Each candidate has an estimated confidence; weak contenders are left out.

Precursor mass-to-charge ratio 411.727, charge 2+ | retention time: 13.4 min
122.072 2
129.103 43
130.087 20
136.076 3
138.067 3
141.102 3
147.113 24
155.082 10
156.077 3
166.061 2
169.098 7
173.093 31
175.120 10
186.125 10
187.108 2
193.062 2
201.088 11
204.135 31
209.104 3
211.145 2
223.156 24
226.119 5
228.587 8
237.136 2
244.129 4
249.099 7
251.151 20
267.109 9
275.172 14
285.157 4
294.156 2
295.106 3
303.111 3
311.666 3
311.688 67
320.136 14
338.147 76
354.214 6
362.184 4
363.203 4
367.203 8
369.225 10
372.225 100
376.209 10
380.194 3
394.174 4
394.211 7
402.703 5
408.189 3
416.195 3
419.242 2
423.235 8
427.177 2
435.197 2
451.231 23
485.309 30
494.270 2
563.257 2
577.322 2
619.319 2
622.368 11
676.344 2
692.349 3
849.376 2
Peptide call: AEHIPAGK (confidence 0.99)
Modified residues: none
Intensity explained: 84%
Protein's organism: Homo sapiens
Peak labels:
122.072 2 none
129.103 43 y1-H2O
130.087 20 y1-NH3
136.076 3 none
138.067 3 none
141.102 3 int(PA-CO)
147.113 24 y1
155.082 10 none
156.077 3 none
166.061 2 none
169.098 7 int(PA)
173.093 31 a2
175.120 10 none
186.125 10 y2-H2O
187.108 2 y2-NH3
193.062 2 none
201.088 11 b2
204.135 31 y2
209.104 3 none
211.145 2 int(IP)
223.156 24 int(HI-CO)
226.119 5 b4^2+
228.587 8 none
237.136 2 none
244.129 4 none
249.099 7 int(EH-H2O)
251.151 20 int(HI)
267.109 9 int(EH)
275.172 14 y3
285.157 4 none
294.156 2 none
295.106 3 none
303.111 3 none
311.666 3 none
311.688 67 y6^2+
320.136 14 b3-H2O
338.147 76 b3
354.214 6 y4-H2O
362.184 4 int(EHI-H2O)
363.203 4 none
367.203 8 y7-H2O^2+
369.225 10 none
372.225 100 y4
376.209 10 y7^2+
380.194 3 int(EHI)
394.174 4 none
394.211 7 none
402.703 5 none
408.189 3 none
416.195 3 none
419.242 2 int(HIPA)
423.235 8 a4
427.177 2 none
435.197 2 none
451.231 23 b4
485.309 30 y5
494.270 2 none
563.257 2 none
577.322 2 none
619.319 2 b6
622.368 11 y6
676.344 2 b7
692.349 3 none
849.376 2 none

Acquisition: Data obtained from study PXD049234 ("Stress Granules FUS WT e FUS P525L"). Species: Homo sapiens. The study characterises the protein content of stress granules in a neural human cell model carrying wild-type FUS or the ALS-linked FUS P525L mutant. Stress granules induced by arsenite were immunoprecipitated through GFP-tagged G3BP1, with beads-only controls, in triplicate. Experimental condition: material: stress granule immunoprecipitate; genotype: FUS wild type; treatment: anti-GFP pull-down (GFP-G3BP1); stress: sodium arsenite 0.5 mM. enzyme=trypsin. Recorded with HCD fragmentation (instrument: Orbitrap Exploris 480).